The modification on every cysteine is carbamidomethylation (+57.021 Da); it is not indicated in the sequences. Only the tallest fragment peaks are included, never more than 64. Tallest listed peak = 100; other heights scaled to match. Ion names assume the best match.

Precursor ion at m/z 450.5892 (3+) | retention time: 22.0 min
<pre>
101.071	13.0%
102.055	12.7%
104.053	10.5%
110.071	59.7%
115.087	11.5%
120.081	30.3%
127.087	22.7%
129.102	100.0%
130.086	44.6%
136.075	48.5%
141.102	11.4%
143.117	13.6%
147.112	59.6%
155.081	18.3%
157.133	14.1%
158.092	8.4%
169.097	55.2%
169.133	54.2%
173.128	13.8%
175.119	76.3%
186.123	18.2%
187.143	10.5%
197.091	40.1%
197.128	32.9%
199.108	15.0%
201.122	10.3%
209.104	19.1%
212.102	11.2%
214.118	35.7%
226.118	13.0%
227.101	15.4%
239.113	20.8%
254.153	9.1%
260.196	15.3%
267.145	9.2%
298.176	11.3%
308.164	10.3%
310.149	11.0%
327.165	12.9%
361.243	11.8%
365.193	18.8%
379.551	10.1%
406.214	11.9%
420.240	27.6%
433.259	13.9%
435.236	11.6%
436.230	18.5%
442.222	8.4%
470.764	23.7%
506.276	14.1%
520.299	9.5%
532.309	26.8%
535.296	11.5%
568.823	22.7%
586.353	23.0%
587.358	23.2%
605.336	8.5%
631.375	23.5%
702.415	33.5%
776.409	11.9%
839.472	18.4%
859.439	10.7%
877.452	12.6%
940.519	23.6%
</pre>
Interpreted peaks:
- y1-H2O, 129.102
- Imm-H, 110.071
- y1, 147.112
- y1-NH3, 130.086
- b2-NH3, 197.091
- b2, 214.118
- y7, 702.415
- y8²⁺, 420.240
- y5, 532.309
- y9²⁺, 470.764
- y9, 940.519
- y6, 631.375
- y11²⁺, 568.823
- y8, 839.472
- a2, 186.123
- y2, 260.196
- y3, 361.243
- int PVTH, 435.236
- int PVT, 298.176
- int THA, 310.149
- y11³⁺, 379.551
- y10²⁺, 520.299
- int PVTHAV, 605.336
What it could be:
* VNPVTHAVGNTIK 99%
Mods: none
Mass error: -0.4 ppm
Explained intensity: 45%
Backbone bonds with an ion: 10 of 12
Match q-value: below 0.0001
Order not shown by the fragments: V1-N2, G9-N10
Likely also present: LNHAVPEPQTLK/3 at m/z 449.59, with b3 365.193, b4 436.230, b5 535.296, y5 586.353

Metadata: The sample originates from Phaeodactylum tricornutum. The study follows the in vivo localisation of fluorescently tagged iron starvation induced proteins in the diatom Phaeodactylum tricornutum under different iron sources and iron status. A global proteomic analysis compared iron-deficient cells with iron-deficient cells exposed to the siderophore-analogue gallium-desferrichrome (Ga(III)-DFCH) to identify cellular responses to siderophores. Sample details: material: cells. Digestion protease: trypsin. The measurements were made on Q Exactive Plus.